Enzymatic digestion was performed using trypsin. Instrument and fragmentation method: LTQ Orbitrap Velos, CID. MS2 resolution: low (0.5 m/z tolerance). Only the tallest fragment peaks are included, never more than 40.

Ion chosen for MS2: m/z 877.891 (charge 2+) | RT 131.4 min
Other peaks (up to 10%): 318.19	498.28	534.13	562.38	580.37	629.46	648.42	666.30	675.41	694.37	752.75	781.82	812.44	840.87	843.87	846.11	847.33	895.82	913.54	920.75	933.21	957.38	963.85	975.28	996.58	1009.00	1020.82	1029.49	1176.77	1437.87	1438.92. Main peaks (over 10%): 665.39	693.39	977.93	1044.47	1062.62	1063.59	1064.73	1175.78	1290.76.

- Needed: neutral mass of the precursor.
  Taking the proton mass 1.00728 off the m/z and then multiplying by 2 gives 1753.767 Da.

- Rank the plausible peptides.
  M[Oxidation]GLFDIPDDSHLFTM [very high, 99%]

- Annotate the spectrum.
  648.42 y5 | 1062.62 y9 | 1175.78 y10 | 1290.76 y11 | 1437.87 y12 | 318.19 b3 | 580.37 b5 | 693.39 b6 | 1020.82 b9 | 1044.47 y9-H2O | 562.38 b5-H2O | 675.41 b6-H2O | 665.39 a6 | 694.37 b6 13C | 1063.59 y9 13C | 1176.77 y10 13C | 1438.92 y12 13C